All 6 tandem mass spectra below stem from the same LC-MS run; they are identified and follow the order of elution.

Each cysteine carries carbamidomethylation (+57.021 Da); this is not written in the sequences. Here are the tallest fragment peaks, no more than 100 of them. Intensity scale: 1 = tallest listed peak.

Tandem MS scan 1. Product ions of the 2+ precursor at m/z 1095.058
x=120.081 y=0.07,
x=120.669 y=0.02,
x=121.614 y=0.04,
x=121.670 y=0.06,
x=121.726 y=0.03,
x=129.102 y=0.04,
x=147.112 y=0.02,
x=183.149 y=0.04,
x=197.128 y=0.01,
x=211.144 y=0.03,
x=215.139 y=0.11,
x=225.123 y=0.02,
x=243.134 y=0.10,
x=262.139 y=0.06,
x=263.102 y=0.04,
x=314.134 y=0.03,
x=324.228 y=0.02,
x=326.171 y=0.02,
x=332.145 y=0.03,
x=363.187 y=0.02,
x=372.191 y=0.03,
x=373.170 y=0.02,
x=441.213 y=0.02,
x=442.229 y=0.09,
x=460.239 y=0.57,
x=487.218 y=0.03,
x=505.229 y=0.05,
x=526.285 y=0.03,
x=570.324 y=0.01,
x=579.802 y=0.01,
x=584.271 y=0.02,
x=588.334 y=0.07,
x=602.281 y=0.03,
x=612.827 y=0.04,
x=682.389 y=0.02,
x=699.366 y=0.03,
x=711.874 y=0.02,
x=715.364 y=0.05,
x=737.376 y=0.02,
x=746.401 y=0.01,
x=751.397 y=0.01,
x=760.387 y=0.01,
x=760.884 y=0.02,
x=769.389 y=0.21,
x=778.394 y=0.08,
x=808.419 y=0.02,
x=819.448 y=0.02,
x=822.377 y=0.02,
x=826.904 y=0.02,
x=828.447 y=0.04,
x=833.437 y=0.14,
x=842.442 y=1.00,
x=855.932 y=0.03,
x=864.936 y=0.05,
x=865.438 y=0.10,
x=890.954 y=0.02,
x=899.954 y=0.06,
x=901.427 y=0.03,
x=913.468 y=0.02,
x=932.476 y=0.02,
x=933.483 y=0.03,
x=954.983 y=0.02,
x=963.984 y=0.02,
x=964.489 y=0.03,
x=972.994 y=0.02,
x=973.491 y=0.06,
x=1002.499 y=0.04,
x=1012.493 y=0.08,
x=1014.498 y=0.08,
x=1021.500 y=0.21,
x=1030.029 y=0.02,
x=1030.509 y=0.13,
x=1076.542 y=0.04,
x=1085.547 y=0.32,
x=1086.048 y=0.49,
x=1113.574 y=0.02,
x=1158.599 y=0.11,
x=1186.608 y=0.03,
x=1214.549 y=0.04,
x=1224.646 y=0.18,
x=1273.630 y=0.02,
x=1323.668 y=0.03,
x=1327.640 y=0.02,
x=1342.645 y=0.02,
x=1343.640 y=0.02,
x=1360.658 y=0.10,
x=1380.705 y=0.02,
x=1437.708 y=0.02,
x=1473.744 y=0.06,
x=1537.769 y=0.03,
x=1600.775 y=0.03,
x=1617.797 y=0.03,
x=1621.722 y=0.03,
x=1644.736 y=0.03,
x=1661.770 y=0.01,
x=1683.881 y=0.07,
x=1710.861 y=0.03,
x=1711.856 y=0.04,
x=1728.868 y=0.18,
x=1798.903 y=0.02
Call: ELFDPIISDRHGGYKPTDK picked at isotope +1
Assignment confidence: confident
Marked peaks:
120.08 immonium F
129.10 y1-H2O+
147.11 y1+
183.15 int PI-CO
211.14 int PI
215.14 a2+
225.12 b2-H2O+
243.13 b2+
262.14 y2+
263.10 int FD
314.13 int PTD
324.23 int PII
326.17 int DPI
363.19 y3+
372.19 b3-H2O+
442.23 y4-H2O+
460.24 y4+
487.22 b4-H2O+
505.23 b4+
526.29 int PIISD
570.32 y5-H2O+
579.80 y10++
584.27 b5-H2O+
588.33 y5+
602.28 b5+
682.39 int PIISDR
715.36 b6+
737.38 y13++
751.40 y6+
808.42 y7+
828.45 b7+
833.44 y15-H2O++
842.44 y15++
855.93 b15-H2O++
864.94 b15++
865.44 y8+
890.95 y16-H2O++
899.95 y16++
913.47 b16++
954.98 b17-H2O++
963.98 b17++
964.49 y17-H2O++
973.49 y17++
1002.50 y9+
1012.49 b9-H2O+
1021.50 b18++
1030.03 y18++
1030.51 b9+
1085.55 parent-H2O++
1086.05 parent-NH3++
1158.60 y10+
1186.61 b10+
1273.63 y11+
1323.67 b11+
1342.65 y12-H2O+
1343.64 y12-NH3+
1360.66 y12+
1437.71 b13+
1473.74 y13+
1600.78 b14+
1683.88 y15+
1710.86 b15-H2O+
1711.86 b15-NH3+
1728.87 b15+
1798.90 y16+

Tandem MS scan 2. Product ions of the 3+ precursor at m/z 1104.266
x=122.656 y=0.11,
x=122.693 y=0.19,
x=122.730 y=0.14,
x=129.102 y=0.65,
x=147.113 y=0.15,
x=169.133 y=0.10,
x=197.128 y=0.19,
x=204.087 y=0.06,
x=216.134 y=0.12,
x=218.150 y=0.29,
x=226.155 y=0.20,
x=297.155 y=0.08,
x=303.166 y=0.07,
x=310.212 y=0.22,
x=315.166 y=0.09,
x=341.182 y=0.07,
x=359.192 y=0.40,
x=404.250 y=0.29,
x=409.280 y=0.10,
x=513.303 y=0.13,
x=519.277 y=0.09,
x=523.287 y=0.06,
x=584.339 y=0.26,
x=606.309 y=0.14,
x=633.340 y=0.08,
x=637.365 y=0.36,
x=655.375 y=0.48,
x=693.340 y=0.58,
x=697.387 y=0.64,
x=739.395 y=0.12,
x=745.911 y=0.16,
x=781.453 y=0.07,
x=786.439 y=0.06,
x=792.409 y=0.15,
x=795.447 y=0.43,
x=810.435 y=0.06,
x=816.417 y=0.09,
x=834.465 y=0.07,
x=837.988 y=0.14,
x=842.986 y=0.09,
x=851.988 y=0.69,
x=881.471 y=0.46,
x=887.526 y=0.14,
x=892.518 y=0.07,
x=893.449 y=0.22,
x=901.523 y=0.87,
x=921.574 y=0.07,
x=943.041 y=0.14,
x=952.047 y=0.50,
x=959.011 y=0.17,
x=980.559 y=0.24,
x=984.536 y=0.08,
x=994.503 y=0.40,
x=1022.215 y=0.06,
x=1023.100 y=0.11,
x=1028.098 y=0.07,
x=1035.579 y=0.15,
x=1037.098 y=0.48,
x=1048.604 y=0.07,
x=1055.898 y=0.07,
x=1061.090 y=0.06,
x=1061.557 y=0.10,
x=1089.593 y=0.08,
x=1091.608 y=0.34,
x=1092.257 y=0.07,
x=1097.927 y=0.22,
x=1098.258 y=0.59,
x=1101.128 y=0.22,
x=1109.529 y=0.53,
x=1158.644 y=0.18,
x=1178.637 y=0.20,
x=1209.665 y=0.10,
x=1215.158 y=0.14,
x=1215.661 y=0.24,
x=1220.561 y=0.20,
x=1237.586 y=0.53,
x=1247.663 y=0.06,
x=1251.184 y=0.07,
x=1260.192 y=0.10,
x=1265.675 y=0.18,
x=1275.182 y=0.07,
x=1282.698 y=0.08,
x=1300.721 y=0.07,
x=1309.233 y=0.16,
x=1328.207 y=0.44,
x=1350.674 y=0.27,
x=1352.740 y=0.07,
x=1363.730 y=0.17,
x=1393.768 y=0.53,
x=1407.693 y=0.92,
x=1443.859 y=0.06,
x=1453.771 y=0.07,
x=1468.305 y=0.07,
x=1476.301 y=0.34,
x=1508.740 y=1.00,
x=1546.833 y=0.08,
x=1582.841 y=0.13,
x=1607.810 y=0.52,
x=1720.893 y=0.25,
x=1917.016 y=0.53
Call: KTEPKAPEPISSKPVIVTGLQDTTVSSDSVAK picked at isotope +1
Assignment confidence: confident
Marked peaks:
129.10 y1-H2O+
147.11 y1+
169.13 int PV-CO
197.13 int PV
216.13 int SK
218.15 y2+
226.16 int PK
303.17 int SSK
310.21 int PVI
341.18 b3-H2O+
359.19 b3+
404.25 y4+
409.28 int PVIV
513.30 int PISSK
519.28 y5+
523.29 int PKAPE
584.34 b5+
606.31 y6+
633.34 b12++
637.37 b6-H2O+
655.38 b6+
693.34 y7+
697.39 b13++
745.91 b14++
786.44 b15-H2O++
792.41 y8+
795.45 b15++
842.99 b16-H2O++
851.99 b16++
881.47 b8+
892.52 b17-H2O++
893.45 y9+
901.52 b17++
943.04 b18-H2O++
952.05 b18++
959.01 y19++
980.56 b19++
984.54 y29+++
994.50 y10+
1028.10 b20-H2O++
1037.10 b20++
1091.61 b10+
1097.93 parent-H2O+++
1098.26 parent-NH3+++
1101.13 b21++
1109.53 y11+
1158.64 b22++
1178.64 b11+
1215.16 y24++
1215.66 y24++ M+1
1220.56 y12-NH3+
1237.59 y12+
1247.66 b12-H2O+
1251.18 b24-NH3++
1265.68 b12+
1300.72 b25-NH3++
1309.23 b25++
1328.21 y26++
1350.67 y13+
1352.74 b26++
1363.73 y27++
1393.77 b13+
1407.69 y14+
1453.77 b28++
1476.30 y29++
1508.74 y15+
1546.83 b30++
1582.84 y31-NH3++
1607.81 y16+
1720.89 y17+
1917.02 y19+

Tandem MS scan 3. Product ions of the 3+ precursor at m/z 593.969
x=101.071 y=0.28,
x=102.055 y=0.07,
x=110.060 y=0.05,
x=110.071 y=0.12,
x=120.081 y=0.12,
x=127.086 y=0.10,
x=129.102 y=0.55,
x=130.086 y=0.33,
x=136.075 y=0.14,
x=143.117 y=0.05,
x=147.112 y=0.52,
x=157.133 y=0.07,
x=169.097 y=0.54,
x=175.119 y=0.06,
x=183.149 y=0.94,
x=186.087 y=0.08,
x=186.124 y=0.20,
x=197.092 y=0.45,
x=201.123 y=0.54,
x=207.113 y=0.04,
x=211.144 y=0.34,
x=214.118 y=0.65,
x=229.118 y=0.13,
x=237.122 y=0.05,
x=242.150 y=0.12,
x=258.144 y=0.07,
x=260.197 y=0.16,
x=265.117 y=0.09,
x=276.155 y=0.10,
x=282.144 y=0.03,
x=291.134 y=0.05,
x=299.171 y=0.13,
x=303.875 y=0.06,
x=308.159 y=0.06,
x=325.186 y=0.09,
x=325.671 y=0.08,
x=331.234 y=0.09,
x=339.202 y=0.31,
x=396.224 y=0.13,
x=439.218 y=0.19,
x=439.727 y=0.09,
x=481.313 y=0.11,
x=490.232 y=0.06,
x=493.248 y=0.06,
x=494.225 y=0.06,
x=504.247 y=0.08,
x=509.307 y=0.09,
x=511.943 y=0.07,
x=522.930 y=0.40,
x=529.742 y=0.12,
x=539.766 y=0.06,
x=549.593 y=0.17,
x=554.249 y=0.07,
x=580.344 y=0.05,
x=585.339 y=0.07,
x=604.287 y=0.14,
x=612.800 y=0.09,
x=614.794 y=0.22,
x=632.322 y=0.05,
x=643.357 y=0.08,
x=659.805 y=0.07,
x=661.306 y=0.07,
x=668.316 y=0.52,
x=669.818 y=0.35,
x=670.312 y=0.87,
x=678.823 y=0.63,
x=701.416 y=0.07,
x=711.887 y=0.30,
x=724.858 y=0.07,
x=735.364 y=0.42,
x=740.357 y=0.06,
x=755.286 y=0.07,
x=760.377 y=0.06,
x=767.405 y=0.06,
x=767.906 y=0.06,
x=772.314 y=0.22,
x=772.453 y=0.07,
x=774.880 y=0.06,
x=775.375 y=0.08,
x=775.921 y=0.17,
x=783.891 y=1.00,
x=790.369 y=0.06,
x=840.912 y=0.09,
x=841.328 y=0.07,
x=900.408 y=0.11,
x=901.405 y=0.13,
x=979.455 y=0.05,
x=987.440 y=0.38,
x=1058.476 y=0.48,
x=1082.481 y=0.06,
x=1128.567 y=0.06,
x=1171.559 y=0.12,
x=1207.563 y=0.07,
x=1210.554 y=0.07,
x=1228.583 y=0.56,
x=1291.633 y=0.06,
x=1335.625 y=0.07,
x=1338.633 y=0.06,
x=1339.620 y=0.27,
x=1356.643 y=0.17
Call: VNPIQGLASKW(diox)DYEK
Assignment confidence: probable
Marked peaks:
101.07 immonium Q
102.06 immonium E
129.10 y1-H2O+
130.09 y1-NH3+
136.08 immonium Y
147.11 y1+
183.15 int PI-CO
186.09 int QG
186.12 a2+
197.09 b2-NH3+
211.14 int PI
214.12 b2+
242.15 int IQ
258.14 y2-H2O+
276.16 y2+
299.17 int IQG
325.19 int NPI
339.20 int PIQ
396.22 int PIQG
439.22 y3+
494.23 y7++
509.31 int PIQGL
522.93 y13+++
529.74 y8++
554.25 y4+
580.34 int PIQGLA
614.79 y10++
669.82 y11-H2O++
670.31 y11-NH3++
678.82 y11++
735.36 y12++
755.29 y5-NH3+
772.31 y5+
774.88 y13-H2O++
775.38 y13-NH3++
783.89 y13++
840.91 y14++
900.41 y6+
987.44 y7+
1058.48 y8+
1171.56 y9+
1228.58 y10+
1338.63 y11-H2O+
1339.62 y11-NH3+
1356.64 y11+

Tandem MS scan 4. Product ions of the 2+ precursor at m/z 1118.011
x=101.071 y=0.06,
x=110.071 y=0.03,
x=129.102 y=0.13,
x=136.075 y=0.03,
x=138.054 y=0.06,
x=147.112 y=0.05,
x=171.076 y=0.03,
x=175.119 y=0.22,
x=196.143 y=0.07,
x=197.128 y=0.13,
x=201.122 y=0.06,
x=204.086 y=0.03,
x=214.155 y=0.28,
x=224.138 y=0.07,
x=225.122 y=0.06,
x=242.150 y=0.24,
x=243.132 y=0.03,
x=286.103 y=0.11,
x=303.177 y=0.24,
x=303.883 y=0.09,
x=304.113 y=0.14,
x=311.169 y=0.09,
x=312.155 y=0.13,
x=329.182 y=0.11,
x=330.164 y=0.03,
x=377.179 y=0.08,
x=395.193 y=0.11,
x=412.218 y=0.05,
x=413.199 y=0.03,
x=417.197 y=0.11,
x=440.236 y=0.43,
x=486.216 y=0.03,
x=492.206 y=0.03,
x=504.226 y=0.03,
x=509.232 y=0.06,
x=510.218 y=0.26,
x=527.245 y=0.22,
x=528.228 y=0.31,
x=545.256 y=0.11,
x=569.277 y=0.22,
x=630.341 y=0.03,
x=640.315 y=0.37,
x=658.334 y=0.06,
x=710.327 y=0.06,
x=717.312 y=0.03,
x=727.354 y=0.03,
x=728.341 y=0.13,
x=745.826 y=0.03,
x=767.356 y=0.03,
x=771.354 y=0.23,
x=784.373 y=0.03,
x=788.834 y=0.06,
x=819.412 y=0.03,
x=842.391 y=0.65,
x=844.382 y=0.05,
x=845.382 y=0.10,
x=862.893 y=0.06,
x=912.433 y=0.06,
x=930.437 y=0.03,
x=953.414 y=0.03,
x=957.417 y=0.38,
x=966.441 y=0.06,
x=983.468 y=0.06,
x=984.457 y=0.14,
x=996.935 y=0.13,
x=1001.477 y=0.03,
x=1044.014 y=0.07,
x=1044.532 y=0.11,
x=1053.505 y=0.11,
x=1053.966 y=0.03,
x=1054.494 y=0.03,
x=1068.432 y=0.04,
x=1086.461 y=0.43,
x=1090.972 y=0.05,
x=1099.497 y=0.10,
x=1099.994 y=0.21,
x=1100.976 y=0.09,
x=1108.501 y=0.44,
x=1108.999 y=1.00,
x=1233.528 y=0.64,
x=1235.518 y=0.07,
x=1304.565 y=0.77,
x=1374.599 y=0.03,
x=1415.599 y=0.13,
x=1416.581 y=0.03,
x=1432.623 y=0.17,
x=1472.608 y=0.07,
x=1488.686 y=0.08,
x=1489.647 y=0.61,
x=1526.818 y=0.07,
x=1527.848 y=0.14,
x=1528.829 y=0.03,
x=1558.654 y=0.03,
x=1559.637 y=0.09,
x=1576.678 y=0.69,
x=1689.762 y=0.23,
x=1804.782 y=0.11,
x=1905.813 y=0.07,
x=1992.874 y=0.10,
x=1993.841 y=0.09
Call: QLSTDLSGQAFEDAMAEHQR picked at isotope +1
Assignment confidence: confident
Marked peaks:
101.07 a1+
110.07 immonium H
175.12 y1+
201.12 int LS
214.16 a2+
224.14 b2-H2O+
225.12 b2-NH3+
242.15 b2+
286.10 int STD-H2O
303.18 y2+
304.11 int STD
311.17 b3-H2O+
312.16 b3-NH3+
329.18 b3+
330.16 int TDL
412.22 b4-H2O+
413.20 b4-NH3+
417.20 int LSTD
440.24 y3+
527.25 b5-H2O+
528.23 b5-NH3+
545.26 b5+
569.28 y4+
630.34 a6+
640.32 y5+
658.33 b6+
727.35 b7-H2O+
728.34 b7-NH3+
771.35 y6+
788.83 y14++
842.39 y7+
845.38 y15++
912.43 b9-H2O+
953.41 y17++
957.42 y8+
983.47 b10-H2O+
984.46 b10-NH3+
996.94 y18++
1086.46 y9+
1108.50 parent-H2O++
1109.00 parent-NH3++
1233.53 y10+
1304.57 y11+
1415.60 y12-NH3+
1432.62 y12+
1472.61 y13-NH3+
1489.65 y13+
1558.65 y14-H2O+
1559.64 y14-NH3+
1576.68 y14+
1689.76 y15+
1804.78 y16+
1992.87 y18+

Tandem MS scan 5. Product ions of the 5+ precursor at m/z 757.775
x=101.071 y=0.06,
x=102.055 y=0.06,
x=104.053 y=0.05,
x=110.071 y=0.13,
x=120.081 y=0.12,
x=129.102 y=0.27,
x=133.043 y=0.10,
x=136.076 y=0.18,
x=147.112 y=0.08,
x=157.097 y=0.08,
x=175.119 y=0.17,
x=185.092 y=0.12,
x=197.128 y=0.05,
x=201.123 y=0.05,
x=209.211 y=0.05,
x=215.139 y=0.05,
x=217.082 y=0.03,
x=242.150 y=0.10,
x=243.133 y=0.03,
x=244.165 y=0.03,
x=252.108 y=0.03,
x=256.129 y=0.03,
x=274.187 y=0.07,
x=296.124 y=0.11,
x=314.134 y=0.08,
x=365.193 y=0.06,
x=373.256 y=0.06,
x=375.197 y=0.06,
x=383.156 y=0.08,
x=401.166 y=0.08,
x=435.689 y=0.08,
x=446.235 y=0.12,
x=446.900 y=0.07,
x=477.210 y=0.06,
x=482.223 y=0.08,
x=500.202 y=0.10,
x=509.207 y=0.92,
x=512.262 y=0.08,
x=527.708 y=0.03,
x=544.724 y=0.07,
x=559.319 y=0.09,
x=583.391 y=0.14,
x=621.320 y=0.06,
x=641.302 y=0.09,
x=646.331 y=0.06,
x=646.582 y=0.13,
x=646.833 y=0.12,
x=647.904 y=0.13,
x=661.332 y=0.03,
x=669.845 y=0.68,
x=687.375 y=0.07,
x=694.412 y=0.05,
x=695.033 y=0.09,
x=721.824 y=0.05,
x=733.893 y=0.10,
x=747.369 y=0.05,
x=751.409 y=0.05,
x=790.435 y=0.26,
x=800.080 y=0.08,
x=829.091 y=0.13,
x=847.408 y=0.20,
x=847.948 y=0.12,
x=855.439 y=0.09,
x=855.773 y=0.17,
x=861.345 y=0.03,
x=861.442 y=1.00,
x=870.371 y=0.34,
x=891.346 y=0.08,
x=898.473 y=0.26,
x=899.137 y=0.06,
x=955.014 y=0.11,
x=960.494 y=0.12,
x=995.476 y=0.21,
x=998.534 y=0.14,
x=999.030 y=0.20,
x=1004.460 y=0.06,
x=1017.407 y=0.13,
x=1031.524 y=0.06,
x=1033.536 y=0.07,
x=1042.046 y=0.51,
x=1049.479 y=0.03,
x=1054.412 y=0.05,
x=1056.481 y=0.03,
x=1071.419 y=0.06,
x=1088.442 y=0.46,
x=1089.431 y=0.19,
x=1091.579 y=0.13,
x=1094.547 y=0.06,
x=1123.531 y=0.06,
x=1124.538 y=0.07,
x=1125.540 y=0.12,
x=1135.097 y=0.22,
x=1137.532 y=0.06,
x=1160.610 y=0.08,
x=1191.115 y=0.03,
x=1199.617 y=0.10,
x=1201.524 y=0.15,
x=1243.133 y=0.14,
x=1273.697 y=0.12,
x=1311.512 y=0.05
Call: HNLFEDNM(ox)ALPSESVSSLTDLKPPTGSNQASPARR picked at isotope +2
Assignment confidence: confident
Marked peaks:
101.07 immonium Q
102.06 immonium E
104.05 immonium M
110.07 immonium H
120.08 immonium F
157.10 int PS-CO
175.12 y1+
185.09 int PS
197.13 int LT-H2O
201.12 int SL
215.14 int LT
217.08 int SE
252.11 b2+
256.13 int PTG
296.12 int PSE-H2O
314.13 int PSE
365.19 b3+
401.17 int PSES
435.69 b7++
446.90 y13+++
500.20 b8-H2O++
509.21 b8++
512.26 b4+
544.72 b9++
621.32 y12++
641.30 b5+
661.33 y13-NH3++
669.85 y13++
695.03 y20+++
733.89 y14++
790.44 y15++
800.08 y23+++
829.09 y24+++
847.95 y16++
861.44 y25+++
870.37 b7+
898.47 y17++
899.14 y26+++
955.01 y18++
998.53 y19++
999.03 y19++ M+1
1017.41 b8+
1033.54 y20-NH3++
1042.05 y20++
1071.42 b9-NH3+
1088.44 b9+
1091.58 y21++
1135.10 y22++
1137.53 b10-CH4SO+
1199.62 y23++
1201.52 b10+
1243.13 y24++

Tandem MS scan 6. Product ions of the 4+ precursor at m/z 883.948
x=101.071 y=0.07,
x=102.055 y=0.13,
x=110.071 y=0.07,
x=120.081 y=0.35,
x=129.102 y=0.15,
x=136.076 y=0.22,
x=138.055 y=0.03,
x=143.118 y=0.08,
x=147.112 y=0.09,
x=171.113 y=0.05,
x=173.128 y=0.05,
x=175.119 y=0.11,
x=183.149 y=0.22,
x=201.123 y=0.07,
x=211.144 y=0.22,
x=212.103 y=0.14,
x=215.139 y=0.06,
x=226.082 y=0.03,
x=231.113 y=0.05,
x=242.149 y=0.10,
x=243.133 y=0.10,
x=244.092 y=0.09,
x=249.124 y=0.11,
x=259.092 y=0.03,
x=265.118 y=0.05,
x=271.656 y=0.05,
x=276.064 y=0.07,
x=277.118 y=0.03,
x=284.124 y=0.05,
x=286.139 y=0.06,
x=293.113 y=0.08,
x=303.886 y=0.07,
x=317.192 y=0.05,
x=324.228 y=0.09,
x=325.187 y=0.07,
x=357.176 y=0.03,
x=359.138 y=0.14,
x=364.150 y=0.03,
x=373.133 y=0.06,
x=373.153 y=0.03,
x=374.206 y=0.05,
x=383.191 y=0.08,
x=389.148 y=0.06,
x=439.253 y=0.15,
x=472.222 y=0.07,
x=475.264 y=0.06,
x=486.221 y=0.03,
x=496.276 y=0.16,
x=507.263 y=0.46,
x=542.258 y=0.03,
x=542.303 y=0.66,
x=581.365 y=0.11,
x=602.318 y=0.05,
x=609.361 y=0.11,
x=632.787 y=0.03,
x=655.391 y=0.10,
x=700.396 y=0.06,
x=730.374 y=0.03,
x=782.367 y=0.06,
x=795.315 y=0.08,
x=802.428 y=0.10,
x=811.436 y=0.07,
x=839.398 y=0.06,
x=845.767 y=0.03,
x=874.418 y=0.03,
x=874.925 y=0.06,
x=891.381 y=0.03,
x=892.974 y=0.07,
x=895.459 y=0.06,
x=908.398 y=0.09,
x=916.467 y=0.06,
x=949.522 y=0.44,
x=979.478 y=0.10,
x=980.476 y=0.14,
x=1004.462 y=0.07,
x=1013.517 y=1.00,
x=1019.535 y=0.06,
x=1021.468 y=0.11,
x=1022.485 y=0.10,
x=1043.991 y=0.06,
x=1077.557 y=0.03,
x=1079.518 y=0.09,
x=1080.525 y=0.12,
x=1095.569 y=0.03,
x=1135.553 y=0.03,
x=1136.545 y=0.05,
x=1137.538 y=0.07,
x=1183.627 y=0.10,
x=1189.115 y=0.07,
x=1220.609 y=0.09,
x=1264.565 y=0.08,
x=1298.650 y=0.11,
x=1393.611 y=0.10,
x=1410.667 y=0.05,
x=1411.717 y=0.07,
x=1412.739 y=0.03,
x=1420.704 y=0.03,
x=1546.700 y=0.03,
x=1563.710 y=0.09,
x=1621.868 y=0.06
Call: YEASTNELINEELGIAYPIIDGIPNM(ox)IPQAAR picked at isotope +1
Assignment confidence: confident
Marked peaks:
101.07 immonium Q
102.06 immonium E
136.08 immonium Y
143.12 int LG-CO
171.11 int LG
175.12 y1+
183.15 int PI-CO
211.14 int PI
212.10 int PN
215.14 int EL-CO
226.08 int NE-H2O
242.15 int GIA
243.13 int EL
244.09 int NE
259.09 int EE
265.12 a2+
271.66 y5++
286.14 int IDG
293.11 b2+
317.19 y3+
324.23 int PII
325.19 int IPN
357.18 int NEL
359.14 int PNM(ox)
364.15 b3+
373.13 int NEE
374.21 int YPI
383.19 int DGIP
439.25 int PIID
472.22 int IPNM(ox)
475.26 y9-CH4SO++
486.22 int INEE
496.28 int PIIDG
507.26 y9++
542.30 y5+
609.36 int PIIDGI
655.39 y6+
795.32 b7+
802.43 y7+
811.44 y15++
892.97 y16++
908.40 b8+
916.47 y8+
949.52 y9-CH4SO+
1004.46 b9-NH3+
1013.52 y9+
1183.63 y11+
1264.57 b11+
1298.65 y12+
1393.61 b12+
1546.70 b14-NH3+
1563.71 b14+
1621.87 y15+

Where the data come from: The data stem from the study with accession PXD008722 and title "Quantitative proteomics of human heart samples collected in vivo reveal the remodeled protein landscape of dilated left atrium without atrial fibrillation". The analysed material came from Homo sapiens. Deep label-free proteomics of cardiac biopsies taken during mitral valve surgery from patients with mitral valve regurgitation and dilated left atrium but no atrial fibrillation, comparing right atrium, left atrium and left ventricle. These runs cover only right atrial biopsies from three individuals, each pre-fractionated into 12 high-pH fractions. Tissue homogenized, TCA precipitated, reduced/alkylated, Lys-C/trypsin in-solution digest, C18 SepPak desalting, high-pH reversed-phase prefractionation into 12 fractions; nano-LC C18 1 h gradient, Q Exactive HF, positive ESI, data-dependent Top12 HCD. Sample conditions: material: right atrium biopsy; clinical group: mitral valve regurgitation; fraction: 4. Peptides were produced with trypsin as the protease. MS/MS fragmentation: HCD.